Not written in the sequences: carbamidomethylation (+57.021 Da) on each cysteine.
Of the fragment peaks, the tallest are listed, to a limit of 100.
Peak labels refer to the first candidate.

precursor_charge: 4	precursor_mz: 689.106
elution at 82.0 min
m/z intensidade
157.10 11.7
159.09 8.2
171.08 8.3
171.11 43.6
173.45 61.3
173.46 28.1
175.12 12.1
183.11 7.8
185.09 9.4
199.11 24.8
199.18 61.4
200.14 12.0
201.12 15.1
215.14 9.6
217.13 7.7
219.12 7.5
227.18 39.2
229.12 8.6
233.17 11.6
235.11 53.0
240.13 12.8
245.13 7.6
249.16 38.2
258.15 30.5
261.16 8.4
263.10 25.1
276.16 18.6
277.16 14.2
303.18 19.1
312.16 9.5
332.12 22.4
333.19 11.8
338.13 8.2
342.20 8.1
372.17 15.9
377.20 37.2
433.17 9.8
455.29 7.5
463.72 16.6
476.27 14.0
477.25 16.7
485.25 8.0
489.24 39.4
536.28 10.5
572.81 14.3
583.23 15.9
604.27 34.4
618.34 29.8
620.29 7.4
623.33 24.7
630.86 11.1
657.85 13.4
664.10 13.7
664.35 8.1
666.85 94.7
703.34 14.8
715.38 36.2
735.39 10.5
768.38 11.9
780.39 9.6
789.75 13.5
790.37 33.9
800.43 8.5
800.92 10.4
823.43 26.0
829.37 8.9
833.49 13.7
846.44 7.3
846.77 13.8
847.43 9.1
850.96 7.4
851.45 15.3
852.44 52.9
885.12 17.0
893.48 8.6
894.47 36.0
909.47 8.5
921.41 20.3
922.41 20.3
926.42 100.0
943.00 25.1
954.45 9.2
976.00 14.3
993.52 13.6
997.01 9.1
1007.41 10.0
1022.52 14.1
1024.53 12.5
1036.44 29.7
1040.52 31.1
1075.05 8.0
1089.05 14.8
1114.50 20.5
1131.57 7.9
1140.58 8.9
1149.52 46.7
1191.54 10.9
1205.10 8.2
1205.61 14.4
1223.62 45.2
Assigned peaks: a2 = 171.11, b2 = 199.11, a3 = 258.15, y2 = 276.16, y3 = 377.20, y4 = 476.27, y19^3 = 735.39, y6 = 768.38, y20^3 = 789.75, y21^3 = 823.43, y22^3 = 852.44, y8 = 954.45, b18^2 = 993.52, b19^2 = 1075.05, y11-18 = 1205.61, y11 = 1223.62
Matches:
* TPSTYETIRPLRN[+0.9840]GVIADYEVTEK (medium, 65%)
* TPSTYETIR[+0.9840]PLRNGVIADYEVTEK (very low, 15%)
* TPSTYETIRPLR[+0.9840]NGVIADYEVTEK (very low, 10%)
These differ only in where the modification sits.
Protein: Cell shape-determining protein MreB (ppx, D5RDX3); Taxon: Fusobacterium nucleatum; Neutral mass: 2752.395 Da

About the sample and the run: Taxon: Fusobacterium nucleatum subsp. nucleatum ATCC 23726. The protein sample was treated with trypsin for digestion. These are HCD spectra acquired on Orbitrap Fusion.